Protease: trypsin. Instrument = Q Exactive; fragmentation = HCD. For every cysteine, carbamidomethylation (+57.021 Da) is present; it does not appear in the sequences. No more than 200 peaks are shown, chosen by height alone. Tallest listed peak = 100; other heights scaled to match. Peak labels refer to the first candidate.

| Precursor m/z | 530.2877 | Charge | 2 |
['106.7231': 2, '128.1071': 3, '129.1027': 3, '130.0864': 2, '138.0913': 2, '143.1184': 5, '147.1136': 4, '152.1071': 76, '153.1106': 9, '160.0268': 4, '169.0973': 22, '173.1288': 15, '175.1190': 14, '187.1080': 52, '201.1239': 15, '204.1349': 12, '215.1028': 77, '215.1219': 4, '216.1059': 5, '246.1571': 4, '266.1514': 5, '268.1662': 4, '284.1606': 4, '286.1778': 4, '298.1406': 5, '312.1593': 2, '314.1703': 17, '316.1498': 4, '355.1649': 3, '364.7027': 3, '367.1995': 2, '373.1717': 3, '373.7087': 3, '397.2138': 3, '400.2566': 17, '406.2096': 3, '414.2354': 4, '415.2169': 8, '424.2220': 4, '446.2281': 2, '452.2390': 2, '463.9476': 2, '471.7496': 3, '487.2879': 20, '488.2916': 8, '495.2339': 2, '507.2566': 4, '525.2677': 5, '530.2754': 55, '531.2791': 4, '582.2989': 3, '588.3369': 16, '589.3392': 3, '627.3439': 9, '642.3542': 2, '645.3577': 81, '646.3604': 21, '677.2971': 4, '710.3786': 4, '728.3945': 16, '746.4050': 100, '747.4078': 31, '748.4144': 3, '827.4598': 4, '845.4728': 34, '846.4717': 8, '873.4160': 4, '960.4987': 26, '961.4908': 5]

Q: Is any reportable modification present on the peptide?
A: Yes, list crotonylation on K8.

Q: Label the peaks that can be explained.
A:
m/z 147.1136: y1
m/z 204.1349: y2
m/z 400.2566: y3
m/z 487.2879: y4
m/z 588.3369: y5
m/z 645.3577: y6
m/z 746.4050: y7
m/z 373.7087: y7++
m/z 845.4728: y8
m/z 960.4987: y9
m/z 215.1028: b2
m/z 314.1703: b3
m/z 415.2169: b4
m/z 129.1027: y1-H2O
m/z 130.0864: y1-NH3
m/z 627.3439: y6-H2O
m/z 728.3945: y7-H2O
m/z 364.7027: y7-H2O++
m/z 827.4598: y8-H2O
m/z 414.2354: y8-H2O++
m/z 471.7496: y9-H2O++
m/z 397.2138: b4-H2O
m/z 187.1080: a2
m/z 286.1778: a3
m/z 173.1288: int VT-CO
m/z 201.1239: int VT
m/z 266.1514: int SK[Crotonyl]-H2O
m/z 284.1606: int SK[Crotonyl]
m/z 298.1406: int DVT-H2O
m/z 316.1498: int DVT
m/z 373.1717: int DVTG
m/z 216.1059: b2 isotope
m/z 488.2916: y4 isotope
m/z 589.3392: y5 isotope
m/z 646.3604: y6 isotope
m/z 747.4078: y7 isotope
m/z 748.4144: y7 2nd isotope
m/z 846.4717: y8 isotope

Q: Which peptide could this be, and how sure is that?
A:
- VDVTGTSK[Crotonyl]GK, 0.99

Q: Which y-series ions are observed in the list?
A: y1, y2, y3, y4, y5, y6, y7, y8 and y9.

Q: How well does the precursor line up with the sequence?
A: Calculated m/z: 530.2877; error: +0.1 ppm.

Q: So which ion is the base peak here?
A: The ion y7 accounts for m/z 746.4050: the last 7 residues (TGTSKGK), charge 1+.